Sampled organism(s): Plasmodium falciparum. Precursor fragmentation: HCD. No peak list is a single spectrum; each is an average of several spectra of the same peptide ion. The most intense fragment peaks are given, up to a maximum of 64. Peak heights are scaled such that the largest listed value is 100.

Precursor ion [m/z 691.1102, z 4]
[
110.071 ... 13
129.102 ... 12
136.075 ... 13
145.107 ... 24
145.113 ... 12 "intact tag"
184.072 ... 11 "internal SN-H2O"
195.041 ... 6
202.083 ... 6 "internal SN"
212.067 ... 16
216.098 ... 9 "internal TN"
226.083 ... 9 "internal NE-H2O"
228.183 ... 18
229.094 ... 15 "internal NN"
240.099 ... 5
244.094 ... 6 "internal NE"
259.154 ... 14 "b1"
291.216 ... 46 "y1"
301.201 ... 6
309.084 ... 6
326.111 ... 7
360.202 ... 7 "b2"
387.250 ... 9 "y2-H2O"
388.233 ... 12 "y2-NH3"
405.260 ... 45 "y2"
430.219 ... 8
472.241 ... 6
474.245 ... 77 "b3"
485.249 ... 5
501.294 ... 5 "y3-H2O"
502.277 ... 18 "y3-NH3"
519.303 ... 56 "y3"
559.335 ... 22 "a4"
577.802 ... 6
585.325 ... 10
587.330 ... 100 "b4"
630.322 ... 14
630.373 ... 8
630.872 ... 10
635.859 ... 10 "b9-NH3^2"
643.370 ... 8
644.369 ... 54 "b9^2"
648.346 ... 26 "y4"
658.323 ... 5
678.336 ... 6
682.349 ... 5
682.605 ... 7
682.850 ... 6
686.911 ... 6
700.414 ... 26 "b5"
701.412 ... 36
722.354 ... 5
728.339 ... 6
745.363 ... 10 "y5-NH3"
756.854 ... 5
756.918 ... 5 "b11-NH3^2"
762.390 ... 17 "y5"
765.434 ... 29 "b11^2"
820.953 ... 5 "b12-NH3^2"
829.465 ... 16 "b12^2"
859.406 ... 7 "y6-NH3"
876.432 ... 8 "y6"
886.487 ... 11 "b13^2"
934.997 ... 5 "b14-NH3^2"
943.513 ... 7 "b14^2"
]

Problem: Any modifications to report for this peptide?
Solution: Yes, it is modified: an iTRAQ 4-plex tag on the N-terminus, an iTRAQ 4-plex tag on K9 and an iTRAQ 4-plex tag on K20.

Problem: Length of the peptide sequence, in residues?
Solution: Its length is 20 residues.

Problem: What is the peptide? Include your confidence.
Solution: {"[iTRAQ4plex]-NTNILSNNK[iTRAQ4plex]IEQNNNNENNK[iTRAQ4plex]": "99%"}

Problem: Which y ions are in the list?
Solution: y1, y2, y3, y4, y5 and y6.

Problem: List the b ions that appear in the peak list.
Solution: b1, b2, b3, b4, b5, b9, b11, b12, b13 and b14.

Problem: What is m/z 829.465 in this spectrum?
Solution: Assignment for m/z 829.465: b12^2, i.e. the first 12 residues (NTNILSNNKIEQ), charge 2+.